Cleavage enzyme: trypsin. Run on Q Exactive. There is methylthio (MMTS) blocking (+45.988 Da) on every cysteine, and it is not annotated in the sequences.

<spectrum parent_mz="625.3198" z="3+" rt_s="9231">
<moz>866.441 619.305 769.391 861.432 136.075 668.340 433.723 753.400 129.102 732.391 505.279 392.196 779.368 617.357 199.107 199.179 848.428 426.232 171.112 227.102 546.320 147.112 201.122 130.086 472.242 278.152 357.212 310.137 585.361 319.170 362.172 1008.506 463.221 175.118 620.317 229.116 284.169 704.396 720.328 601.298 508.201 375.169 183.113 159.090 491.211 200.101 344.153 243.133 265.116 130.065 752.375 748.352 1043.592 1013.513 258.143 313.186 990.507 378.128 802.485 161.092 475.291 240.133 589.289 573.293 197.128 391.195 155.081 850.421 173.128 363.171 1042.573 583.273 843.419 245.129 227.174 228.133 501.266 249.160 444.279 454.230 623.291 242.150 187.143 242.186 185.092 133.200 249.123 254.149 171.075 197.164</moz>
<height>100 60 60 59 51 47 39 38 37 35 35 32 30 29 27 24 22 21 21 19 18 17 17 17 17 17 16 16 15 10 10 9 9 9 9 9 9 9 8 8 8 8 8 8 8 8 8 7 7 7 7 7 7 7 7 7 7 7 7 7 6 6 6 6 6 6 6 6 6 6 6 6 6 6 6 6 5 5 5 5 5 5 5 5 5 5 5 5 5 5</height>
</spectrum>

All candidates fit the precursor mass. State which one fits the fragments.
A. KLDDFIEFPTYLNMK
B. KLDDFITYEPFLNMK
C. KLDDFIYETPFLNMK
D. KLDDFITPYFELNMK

Answer: A
Compare the matched b and y ions: 16 for A, 9 for B, 9 for C and 10 for D.

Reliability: 99%
Identified fragments: 147.112 = y1 | 278.152 = y2 | 392.196 = y3 | 505.279 = y4 | 668.340 = y5 | 769.391 = y6 | 866.441 = y7 | 433.723 = y7++ | 1013.513 = y8 | 242.186 = b2 | 357.212 = b3 | 472.242 = b4 | 619.305 = b5 | 732.391 = b6 | 861.432 = b7 | 1008.506 = b8 | 129.102 = y1-H2O | 130.086 = y1-NH3 | 375.169 = y3-NH3 | 848.428 = y7-H2O | 454.230 = b4-H2O | 601.298 = b5-H2O | 843.419 = b7-H2O | 704.396 = a6 | 171.112 = internal PT-CO | 199.107 = internal PT | 201.122 = internal LD-CO | 228.133 = internal LN | 229.116 = internal LD | 243.133 = internal IE | 245.129 = internal FP | 265.116 = internal TY | 362.172 = internal PTY | 378.128 = internal DDF | 391.195 = internal YLN | 491.211 = internal LDDF | 136.075 = imm Y